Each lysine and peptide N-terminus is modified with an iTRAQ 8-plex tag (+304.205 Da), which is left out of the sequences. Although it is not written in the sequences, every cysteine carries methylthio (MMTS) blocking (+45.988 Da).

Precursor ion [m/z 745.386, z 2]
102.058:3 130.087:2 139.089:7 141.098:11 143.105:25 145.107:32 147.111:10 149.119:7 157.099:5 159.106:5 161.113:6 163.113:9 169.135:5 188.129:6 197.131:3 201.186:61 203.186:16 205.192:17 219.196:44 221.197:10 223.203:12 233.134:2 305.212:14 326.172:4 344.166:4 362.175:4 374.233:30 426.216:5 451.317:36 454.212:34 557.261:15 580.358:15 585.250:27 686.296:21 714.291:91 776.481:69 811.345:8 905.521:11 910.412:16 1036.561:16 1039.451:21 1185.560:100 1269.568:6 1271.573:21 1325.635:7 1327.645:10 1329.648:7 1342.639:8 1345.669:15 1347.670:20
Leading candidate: CMEPVEK (0.99)
Elemental formula: C49[13C]14H108N14[15N]2O18S3; Calculated monoisotopic mass: 1488.7600 Da; Matched intensity: 42%; Cleavages seen: 6 of 6; Stretches of unproven order: none
Peak annotations:
- y1, 451.32
- y2, 580.36
- y4, 776.48
- y5, 905.52
- y6, 1036.56
- b1, 454.21
- b2, 585.25
- b3, 714.29
- b4, 811.35
- b5, 910.41
- b6, 1039.45
- a1, 426.22
- a3, 686.30
- int(EPV), 326.17
- whole tag, 305.21

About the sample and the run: The study's record names Lupinus albus and Lupinus mutabilis. The sample: material: embryonic axes; time: 96 h in vitro culture; medium: Heller medium. Digestion enzyme: trypsin. Note that the instrument was Q Exactive.